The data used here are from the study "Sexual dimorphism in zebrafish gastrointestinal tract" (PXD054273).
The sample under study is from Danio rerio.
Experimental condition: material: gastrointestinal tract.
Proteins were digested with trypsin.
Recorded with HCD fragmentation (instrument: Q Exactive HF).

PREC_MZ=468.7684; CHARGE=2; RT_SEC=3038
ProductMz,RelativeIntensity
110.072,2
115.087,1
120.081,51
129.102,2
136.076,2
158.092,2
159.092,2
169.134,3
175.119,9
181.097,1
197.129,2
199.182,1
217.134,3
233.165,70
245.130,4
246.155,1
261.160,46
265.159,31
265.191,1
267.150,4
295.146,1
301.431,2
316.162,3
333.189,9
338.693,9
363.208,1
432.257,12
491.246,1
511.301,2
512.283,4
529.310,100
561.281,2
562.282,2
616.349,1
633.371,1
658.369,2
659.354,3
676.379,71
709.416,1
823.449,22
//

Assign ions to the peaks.
120.081	immonium F
158.092	y1-NH3
169.134	int(PV-CO)
175.119	y1
197.129	int(PV)
217.134	int(FP-CO)
233.165	a2
245.130	int(FP)
246.155	y2
261.160	b2
265.159	y5++
267.150	int(FF-CO)
295.146	int(FF)
316.162	y3-NH3
333.189	y3
338.693	y6++
432.257	y4
511.301	y5-H2O
512.283	y5-NH3
529.310	y5
658.369	y6-H2O
659.354	y6-NH3
676.379	y6
823.449	y7

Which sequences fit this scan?
IFFPVSAR - very high, 99%

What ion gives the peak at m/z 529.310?
m/z: 529.310 | Ion: y5 | Description: the last 5 residues (PVSAR), charge 1+

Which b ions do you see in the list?
b2.

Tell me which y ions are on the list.
y1, y2, y3, y4, y5, y6 and y7.

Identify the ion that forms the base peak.
The ion observed at m/z 529.310 is y5. It represents the last 5 residues (PVSAR), charge 1+.